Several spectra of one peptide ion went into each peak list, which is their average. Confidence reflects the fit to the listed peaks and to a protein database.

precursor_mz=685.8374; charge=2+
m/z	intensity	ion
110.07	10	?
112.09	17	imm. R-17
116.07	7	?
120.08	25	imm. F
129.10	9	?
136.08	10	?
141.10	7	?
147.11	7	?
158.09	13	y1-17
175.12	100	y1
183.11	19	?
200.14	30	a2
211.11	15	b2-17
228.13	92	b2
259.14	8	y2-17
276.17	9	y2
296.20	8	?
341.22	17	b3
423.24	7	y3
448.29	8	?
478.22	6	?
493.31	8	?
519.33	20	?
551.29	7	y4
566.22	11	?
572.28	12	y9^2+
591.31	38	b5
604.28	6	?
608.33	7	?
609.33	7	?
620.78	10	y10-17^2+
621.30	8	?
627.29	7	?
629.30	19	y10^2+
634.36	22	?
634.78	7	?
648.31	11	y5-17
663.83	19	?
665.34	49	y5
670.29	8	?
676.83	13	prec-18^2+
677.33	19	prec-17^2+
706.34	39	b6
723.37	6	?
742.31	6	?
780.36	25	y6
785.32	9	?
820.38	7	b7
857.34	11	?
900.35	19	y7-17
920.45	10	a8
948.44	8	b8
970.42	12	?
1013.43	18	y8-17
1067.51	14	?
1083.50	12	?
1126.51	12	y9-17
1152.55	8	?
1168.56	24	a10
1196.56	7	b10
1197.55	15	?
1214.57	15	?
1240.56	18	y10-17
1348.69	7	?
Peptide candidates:
1) INLLDDNQFTR + a sodium ion in place of a proton (+21.982 Da) (site open) 0.99
Species: Escherichia coli

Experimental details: The origin of the sample is Escherichia coli. Ions fragmented via HCD.